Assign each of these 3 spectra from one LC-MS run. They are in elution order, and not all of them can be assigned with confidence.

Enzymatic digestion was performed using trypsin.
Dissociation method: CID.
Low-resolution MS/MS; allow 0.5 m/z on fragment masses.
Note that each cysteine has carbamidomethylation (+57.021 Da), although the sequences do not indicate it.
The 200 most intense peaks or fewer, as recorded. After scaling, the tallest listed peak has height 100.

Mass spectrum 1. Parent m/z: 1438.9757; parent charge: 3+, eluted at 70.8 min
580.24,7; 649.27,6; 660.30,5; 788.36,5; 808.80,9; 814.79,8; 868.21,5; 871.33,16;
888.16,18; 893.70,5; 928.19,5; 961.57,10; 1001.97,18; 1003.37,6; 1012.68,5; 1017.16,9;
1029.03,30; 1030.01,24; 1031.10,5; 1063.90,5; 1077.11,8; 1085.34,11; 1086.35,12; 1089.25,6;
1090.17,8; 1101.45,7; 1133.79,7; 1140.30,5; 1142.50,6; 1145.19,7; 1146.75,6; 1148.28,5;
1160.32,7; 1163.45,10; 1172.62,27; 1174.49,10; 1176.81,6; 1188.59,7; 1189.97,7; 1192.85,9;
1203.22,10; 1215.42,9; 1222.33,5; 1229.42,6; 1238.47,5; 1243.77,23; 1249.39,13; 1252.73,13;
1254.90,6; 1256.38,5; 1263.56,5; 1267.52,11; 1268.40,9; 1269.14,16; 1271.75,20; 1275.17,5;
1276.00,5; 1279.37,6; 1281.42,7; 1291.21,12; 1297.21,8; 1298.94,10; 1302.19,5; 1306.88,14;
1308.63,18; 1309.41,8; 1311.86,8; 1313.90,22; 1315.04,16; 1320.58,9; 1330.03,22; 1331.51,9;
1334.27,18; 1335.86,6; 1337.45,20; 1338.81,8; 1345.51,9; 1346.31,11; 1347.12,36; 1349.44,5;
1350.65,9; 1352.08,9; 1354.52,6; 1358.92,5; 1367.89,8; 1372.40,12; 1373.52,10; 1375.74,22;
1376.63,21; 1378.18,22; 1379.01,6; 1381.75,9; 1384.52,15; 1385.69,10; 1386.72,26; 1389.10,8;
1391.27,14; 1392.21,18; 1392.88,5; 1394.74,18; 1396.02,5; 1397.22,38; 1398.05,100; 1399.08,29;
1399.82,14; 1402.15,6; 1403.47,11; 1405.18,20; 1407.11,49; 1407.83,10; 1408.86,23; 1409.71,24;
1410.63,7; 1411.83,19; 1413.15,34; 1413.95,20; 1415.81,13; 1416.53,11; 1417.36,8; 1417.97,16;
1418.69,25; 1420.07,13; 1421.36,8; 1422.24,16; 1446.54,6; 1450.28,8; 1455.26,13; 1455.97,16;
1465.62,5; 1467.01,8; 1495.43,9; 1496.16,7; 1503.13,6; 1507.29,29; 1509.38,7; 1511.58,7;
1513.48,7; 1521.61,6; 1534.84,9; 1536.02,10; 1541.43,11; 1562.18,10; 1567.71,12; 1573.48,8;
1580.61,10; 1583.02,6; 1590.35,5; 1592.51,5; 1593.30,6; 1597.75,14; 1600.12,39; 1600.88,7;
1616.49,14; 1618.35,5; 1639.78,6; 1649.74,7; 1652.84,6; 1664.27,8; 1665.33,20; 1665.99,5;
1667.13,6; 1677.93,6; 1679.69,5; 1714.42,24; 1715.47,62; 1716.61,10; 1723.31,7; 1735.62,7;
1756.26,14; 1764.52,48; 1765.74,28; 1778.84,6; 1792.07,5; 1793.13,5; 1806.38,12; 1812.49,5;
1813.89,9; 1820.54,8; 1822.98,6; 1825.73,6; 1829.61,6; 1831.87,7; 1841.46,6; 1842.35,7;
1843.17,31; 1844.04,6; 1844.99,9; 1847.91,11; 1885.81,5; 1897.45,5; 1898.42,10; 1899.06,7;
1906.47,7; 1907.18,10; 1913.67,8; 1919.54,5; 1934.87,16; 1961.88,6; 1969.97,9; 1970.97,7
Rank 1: YLVQQGVVTEECDPYFDTIGCSHPGCEPGFPTPQCLR with an M+1 precursor 0.35
Observed mass: 4313.905 Da (M+1 peak)
Ions assigned: 788.36 (b7) | 871.33 (y7) | 1029.03 (y18^2+) | 1172.62 (y10) | 1397.22 (y24^2+) | 1507.29 (b26^2+) | 1521.61 (b13) | 1534.84 (y26^2+) | 1597.75 (y14-H2O) | 1714.42 (y29^2+) | 1969.97 (y34^2+)

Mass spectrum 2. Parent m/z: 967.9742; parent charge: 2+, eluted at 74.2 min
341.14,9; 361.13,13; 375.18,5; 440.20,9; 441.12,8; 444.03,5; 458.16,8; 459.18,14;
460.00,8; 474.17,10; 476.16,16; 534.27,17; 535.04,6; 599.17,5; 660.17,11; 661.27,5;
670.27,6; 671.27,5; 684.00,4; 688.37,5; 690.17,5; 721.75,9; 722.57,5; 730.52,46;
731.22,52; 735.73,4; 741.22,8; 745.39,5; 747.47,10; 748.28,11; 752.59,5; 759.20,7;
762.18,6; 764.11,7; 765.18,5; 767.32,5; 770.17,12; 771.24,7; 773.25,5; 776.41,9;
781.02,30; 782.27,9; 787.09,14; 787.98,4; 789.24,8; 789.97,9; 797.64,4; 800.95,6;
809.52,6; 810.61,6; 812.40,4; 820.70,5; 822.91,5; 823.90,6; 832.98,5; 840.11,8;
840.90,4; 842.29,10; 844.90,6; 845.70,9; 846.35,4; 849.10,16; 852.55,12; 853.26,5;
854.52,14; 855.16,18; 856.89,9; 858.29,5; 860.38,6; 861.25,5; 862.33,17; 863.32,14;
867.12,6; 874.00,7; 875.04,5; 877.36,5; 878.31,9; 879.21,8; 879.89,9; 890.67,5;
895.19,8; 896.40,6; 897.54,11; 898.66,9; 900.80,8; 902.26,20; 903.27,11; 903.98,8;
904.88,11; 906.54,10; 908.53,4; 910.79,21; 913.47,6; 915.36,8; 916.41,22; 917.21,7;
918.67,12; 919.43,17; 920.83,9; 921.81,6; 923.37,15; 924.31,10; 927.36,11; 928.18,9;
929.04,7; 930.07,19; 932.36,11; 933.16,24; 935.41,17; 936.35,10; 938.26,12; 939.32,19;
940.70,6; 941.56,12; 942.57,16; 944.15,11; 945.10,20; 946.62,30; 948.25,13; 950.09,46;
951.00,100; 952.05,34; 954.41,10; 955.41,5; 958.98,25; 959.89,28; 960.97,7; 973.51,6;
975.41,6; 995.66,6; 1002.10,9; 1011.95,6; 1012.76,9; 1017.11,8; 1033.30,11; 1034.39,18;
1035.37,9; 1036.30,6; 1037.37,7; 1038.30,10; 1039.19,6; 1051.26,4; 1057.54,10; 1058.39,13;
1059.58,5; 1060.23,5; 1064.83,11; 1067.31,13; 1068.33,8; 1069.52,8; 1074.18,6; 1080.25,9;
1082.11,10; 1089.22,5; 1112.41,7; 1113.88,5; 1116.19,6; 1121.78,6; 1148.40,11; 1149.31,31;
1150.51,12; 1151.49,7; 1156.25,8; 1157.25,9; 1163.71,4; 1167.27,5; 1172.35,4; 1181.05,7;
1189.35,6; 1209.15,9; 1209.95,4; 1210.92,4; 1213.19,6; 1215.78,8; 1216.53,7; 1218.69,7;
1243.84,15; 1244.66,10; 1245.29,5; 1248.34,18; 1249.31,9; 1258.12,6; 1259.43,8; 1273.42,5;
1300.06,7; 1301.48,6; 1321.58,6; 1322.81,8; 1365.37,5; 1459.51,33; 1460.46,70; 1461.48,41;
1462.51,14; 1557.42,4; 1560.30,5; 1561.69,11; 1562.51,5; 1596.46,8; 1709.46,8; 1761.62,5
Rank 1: QVFTPNVDATN(deam)SWLWR 0.90
Theoretical neutral mass: 1933.9323 Da
Mass error: +0.8 ppm
Explained intensity: 15%
Bonds covered: 10 of 15
Observed mass: 1933.934 Da
Ions assigned: 361.13 (y2) | 375.18 (b3) | 458.16 (b4-H2O) | 474.17 (y3) | 476.16 (b4) | 660.17 (y4) | 661.27 (y4 isotope) | 730.52 (y12^2+) | 781.02 (y13^2+) | 862.33 (y6) | 903.98 (y15^2+) | 954.41 (b9-H2O) | 955.41 (b9-H2O isotope) | 958.98 (precursor-H2O^2+) | 1034.39 (y8) | 1035.37 (y8 isotope) | 1149.31 (y9) | 1150.51 (y9 isotope) | 1248.34 (y10) | 1249.31 (y10 isotope) | 1459.51 (y12)

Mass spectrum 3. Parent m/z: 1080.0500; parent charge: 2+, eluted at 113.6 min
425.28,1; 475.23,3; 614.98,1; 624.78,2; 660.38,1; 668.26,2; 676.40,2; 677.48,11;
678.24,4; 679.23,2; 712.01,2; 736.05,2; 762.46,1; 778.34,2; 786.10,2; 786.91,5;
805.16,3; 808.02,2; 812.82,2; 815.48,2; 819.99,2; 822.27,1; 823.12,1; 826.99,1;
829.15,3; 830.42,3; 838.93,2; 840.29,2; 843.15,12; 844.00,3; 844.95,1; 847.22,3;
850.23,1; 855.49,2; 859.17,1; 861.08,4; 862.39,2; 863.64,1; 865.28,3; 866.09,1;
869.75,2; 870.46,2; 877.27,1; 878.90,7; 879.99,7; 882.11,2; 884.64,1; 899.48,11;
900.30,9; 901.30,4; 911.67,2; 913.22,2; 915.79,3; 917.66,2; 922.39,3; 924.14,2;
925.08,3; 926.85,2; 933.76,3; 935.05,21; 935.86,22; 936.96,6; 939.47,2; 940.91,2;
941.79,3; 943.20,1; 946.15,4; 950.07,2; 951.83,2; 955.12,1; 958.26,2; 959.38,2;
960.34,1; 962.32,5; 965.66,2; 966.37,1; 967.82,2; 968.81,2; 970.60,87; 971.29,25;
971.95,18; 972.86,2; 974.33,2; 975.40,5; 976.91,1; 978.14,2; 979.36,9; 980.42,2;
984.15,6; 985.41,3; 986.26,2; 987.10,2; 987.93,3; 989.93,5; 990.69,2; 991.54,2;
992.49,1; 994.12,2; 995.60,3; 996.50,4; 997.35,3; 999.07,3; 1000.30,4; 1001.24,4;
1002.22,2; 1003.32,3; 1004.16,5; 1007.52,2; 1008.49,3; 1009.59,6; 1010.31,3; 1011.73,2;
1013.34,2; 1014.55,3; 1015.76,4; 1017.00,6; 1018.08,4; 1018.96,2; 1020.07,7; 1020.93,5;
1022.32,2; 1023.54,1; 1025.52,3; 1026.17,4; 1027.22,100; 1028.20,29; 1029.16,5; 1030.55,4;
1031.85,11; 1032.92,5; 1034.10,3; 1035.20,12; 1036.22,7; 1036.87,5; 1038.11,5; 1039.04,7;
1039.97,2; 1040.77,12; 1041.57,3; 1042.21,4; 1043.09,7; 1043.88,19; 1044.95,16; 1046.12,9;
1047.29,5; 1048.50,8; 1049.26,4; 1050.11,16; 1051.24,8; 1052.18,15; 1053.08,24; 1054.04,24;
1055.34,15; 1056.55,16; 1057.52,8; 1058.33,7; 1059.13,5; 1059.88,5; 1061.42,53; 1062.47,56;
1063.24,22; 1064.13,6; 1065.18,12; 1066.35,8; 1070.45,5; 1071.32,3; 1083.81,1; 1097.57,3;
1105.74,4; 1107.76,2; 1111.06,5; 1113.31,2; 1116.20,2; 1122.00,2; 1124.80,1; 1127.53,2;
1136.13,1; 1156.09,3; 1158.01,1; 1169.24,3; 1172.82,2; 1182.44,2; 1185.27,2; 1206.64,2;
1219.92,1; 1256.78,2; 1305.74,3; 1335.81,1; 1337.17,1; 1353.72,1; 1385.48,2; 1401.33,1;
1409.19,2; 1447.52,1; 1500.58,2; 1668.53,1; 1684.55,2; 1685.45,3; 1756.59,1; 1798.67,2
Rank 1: TPDVGGNSTTQEVVDAIIAALS with an M+1 precursor 0.60
Observed mass: 2158.085 Da (M+1 peak)
Ions assigned: 971.29 (y10)